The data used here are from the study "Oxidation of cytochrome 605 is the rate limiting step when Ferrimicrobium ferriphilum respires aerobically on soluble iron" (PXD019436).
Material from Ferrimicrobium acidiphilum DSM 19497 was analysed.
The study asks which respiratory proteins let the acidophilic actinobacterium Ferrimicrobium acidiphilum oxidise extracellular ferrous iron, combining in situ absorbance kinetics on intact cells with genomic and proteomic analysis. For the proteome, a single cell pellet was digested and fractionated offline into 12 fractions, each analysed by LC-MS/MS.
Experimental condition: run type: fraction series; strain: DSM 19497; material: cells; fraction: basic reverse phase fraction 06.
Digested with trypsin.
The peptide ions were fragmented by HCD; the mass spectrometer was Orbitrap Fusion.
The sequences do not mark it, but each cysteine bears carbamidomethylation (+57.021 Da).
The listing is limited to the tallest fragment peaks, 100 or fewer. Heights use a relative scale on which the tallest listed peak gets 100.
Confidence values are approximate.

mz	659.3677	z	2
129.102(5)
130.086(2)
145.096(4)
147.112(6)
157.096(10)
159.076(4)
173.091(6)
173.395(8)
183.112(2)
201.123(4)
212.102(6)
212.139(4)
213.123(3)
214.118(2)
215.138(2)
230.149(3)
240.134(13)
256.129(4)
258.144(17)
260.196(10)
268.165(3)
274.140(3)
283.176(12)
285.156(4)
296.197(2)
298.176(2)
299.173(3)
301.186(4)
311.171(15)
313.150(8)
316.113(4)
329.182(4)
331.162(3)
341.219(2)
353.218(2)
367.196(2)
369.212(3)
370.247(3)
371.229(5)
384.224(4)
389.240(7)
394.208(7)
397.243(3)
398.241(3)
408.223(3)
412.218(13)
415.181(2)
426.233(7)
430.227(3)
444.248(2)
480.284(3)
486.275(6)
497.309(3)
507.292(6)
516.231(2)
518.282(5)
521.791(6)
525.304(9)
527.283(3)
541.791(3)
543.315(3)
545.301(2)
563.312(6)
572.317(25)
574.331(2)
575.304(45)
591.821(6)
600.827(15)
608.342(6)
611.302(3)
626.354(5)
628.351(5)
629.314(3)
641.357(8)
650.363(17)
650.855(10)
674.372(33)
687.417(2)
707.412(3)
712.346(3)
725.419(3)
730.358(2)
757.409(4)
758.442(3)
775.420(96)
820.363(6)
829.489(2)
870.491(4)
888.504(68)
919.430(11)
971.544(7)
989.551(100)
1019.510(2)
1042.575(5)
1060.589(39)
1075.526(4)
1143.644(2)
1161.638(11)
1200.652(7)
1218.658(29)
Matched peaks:
147.112	y1 +K
260.196	y2 +L
389.240	y3 +Q[Deamidated]
518.282	y4 +E
575.304	y5 +G
674.372	y6 +V
775.420	y7 +T
888.504	y8 +L
989.551	y9 +T
1060.589	y10 +A
1161.638	y11 +T
1218.658	y12 +G
157.096	b2 +VG
258.144	b3 +T
329.182	b4 +A
430.227	b5 +T
543.315	b6 +L
130.086	y1-NH3
371.229	y3-H2O
757.409	y7-H2O
870.491	y8-H2O
971.544	y9-H2O
486.275	y9-H2O^2+
1042.575	y10-H2O
521.791	y10-H2O^2+
572.317	y11-H2O^2+
1200.652	y12-H2O
600.827	y12-H2O^2+
240.134	b3-H2O
311.171	b4-H2O
412.218	b5-H2O
525.304	b6-H2O
626.354	b7-H2O
725.419	b8-H2O
129.102	a2
230.149	a3
301.186	a4
650.363	precursor-H2O^2+
650.855	precursor-NH3^2+
145.096	internal-TA-CO
159.076	internal-GT
173.091	internal-TA
183.112	internal-TV-H2O
201.123	internal-TV
215.138	internal-TL
256.129	internal-TAT-H2O
274.140	internal-TAT
316.113	internal-GEQ[Deamidated]
331.162	internal-GTAT
415.181	internal-VGEQ[Deamidated]
Ranked matches:
  VGTATLTVGEQ[Deamidated]LK, very high, 99%
PTMs: deamidation on Q11
Elemental formula: C57H100N14O21
Theoretical neutral mass: 1316.7187 Da
Precursor mass error: +1.6 ppm
Explained intensity: 78%
Precursor neutral mass: 1316.721 Da
Residues whose order the peaks leave open: none